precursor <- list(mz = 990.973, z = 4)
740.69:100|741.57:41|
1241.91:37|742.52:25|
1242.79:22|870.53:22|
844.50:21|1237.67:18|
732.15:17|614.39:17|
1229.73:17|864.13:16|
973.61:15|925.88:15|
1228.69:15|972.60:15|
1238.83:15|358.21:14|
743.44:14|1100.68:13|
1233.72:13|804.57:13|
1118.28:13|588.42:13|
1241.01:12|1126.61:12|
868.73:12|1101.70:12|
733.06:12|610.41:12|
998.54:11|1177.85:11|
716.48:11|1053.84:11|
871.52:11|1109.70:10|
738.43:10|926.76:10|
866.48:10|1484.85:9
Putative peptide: FQALQQQQQQQQNQQQQN[+0.9840]QQPQQQQQQQQNPK
Conf.: less likely, 30%
Other possibilities: FQALQQQQQQQQNQQQQNQ[+0.9840]QPQQQQQQQQNPK (less likely, 10%); FQALQQQQQQQQNQQQQNQQPQQ[+0.9840]QQQQQQNPK (less likely, 10%); FQALQQQQQQQQNQQQQNQQPQ[+0.9840]QQQQQQQNPK (less likely, 5%); none of these (about even, 45%)
The fragments leave the site open.
Precursor neutral mass: 3959.863 Da
What each peak is under the best match: {"y(3)": 358.21, "y(5)": 614.39, "y(7)": 870.53, "y(8)": 998.54, "y(9)": 1126.61, "y(12)²⁺": 740.69, "y(13)²⁺": 804.57, "y(14)²⁺": 868.73, "y(18)²⁺": 1118.28, "b(5)": 588.42, "b(6)": 716.48, "b(7)": 844.50, "b(8)": 972.60, "b(9)": 1100.68, "b(10)": 1228.69, "b(12)": 1484.85, "b(14)²⁺": 864.13, "b(19)²⁺": 1177.85, "b(20)²⁺": 1241.91, "y(10)-NH3": 1237.67, "y(7)+i": 871.52, "y(10)-NH3+i": 1238.83}

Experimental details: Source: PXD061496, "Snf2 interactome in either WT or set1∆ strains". Organism(s): Saccharomyces cerevisiae. Recorded for this sample: material: Snf2-GFP affinity purification; extract: GFP nanobody pull-down, in-gel trypsin digest. The protease used was trypsin. Analysis was carried out on Orbitrap Fusion. Expect fragment mass errors of up to 0.5 m/z.